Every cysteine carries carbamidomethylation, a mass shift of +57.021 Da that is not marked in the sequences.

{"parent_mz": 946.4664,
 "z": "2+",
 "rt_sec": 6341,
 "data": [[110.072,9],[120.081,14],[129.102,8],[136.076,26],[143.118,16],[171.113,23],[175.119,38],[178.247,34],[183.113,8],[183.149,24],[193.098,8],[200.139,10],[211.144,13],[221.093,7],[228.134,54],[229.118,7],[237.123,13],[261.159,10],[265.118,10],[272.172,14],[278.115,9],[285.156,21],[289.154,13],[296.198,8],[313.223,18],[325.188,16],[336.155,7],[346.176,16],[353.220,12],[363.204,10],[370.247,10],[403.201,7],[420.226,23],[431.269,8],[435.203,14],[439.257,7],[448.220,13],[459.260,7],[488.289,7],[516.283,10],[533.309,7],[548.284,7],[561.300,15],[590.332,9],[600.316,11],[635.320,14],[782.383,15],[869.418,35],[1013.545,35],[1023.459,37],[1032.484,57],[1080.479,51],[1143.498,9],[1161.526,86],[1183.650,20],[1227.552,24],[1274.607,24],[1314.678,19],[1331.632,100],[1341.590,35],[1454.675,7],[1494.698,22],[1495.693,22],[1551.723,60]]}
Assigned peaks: 175.119 y(1) | 435.203 y(3) | 548.284 y(4) | 635.320 y(5) | 782.383 y(6) | 869.418 y(7) | 1032.484 y(8) | 1161.526 y(9) | 1274.607 y(10) | 1331.632 y(11) | 1494.698 y(12) | 1551.723 y(13) | 171.113 b(2) | 228.134 b(3) | 561.300 b(6) | 600.316 b(7)-H2O | 143.118 a(2) | 200.139 a(3) | 533.309 a(6) | 193.098 int. GY-CO | 221.093 int. GY | 278.115 int. GYG | 285.156 int. GGLG | 120.081 immonium F | 136.076 immonium Y | 1495.693 y(12) 13C
Leading candidate: IGGLGYGIEYSFSIMER
ID confidence: near certain
Chemical formula: C86H130N20O26S | Mass error: -0.2 ppm | Bonds covered: 14 of 16 | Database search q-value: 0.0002 | Protein match: Corrinoid/iron-sulfur protein small subunit (acsD, Q07341) | Protein's organism: Moorella thermoacetica | Peptide ends: one end was not made by the enzyme

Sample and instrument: The sample was sourced from Moorella thermoacetica ATCC 39073. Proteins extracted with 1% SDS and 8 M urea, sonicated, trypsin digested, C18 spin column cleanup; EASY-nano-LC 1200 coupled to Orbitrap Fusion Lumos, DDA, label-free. Experimental condition: strain: ATCC 39073. The protease here was trypsin. Recorded with HCD fragmentation (instrument: Orbitrap Fusion Lumos).